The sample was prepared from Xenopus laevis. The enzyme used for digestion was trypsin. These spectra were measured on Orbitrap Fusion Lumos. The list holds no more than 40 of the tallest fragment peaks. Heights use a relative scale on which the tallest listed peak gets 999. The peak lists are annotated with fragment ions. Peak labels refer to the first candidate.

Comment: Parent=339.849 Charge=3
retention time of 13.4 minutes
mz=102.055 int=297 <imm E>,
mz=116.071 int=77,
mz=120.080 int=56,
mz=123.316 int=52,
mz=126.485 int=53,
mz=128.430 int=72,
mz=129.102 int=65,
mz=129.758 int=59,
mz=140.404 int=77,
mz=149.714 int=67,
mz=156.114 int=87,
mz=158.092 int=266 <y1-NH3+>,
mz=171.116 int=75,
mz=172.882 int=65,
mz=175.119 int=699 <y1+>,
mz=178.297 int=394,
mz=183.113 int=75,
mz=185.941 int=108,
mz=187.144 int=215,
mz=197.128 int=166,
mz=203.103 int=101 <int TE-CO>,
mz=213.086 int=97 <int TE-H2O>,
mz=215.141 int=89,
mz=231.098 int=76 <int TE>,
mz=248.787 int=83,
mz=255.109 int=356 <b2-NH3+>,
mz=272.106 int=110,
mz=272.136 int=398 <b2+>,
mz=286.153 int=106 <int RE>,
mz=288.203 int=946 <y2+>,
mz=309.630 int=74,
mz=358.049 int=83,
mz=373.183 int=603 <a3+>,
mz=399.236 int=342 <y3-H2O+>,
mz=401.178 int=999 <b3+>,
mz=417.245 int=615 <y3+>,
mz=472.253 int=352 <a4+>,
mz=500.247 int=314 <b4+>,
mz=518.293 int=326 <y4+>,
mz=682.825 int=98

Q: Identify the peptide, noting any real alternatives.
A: DREVTEIR
Certainty: high, 99%

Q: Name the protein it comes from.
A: Lamin-B3 (lmnb3.L, P10999), residues 341 to 348 (shared; other genes: 2).